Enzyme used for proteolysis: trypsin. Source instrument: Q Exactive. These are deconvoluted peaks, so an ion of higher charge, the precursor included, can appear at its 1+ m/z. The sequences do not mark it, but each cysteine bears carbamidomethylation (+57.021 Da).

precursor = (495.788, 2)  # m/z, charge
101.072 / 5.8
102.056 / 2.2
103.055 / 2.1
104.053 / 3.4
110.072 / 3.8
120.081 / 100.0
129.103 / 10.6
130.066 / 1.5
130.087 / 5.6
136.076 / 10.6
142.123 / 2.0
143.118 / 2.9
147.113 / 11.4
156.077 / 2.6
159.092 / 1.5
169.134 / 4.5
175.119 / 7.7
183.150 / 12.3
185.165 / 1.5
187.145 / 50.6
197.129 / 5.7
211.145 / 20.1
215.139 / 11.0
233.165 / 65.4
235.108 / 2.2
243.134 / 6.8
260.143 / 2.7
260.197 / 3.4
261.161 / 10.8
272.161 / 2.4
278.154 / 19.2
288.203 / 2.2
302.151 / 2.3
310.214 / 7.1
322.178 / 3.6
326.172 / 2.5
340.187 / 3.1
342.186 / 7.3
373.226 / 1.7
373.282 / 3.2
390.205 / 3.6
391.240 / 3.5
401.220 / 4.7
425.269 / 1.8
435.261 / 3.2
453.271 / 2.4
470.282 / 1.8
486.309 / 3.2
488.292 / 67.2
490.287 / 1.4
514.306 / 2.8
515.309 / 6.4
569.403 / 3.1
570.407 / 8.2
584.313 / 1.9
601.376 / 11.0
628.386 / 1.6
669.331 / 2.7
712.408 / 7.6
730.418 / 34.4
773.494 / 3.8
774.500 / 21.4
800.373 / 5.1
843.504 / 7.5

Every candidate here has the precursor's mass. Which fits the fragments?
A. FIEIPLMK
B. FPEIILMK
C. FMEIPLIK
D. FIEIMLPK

Option: A; peptide: FIEIPLMK.

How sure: 99%
Matched peaks:
147.113 y1
278.154 y2
391.240 y3
488.292 y4
601.376 y5
730.418 y6
843.504 y7
261.161 b2
390.205 b3
129.103 y1-H2O
130.087 y1-NH3
260.143 y2-H2O
373.226 y3-H2O
470.282 y4-H2O
712.408 y6-H2O
233.165 a2
183.150 internal-IP-CO
211.145 internal-IP
215.139 internal-IE-CO
243.134 internal-IE
322.178 internal-EIP-H2O
340.187 internal-EIP
342.186 internal-PLM
453.271 internal-IEIP
102.056 E immonium
104.053 M immonium
120.081 F immonium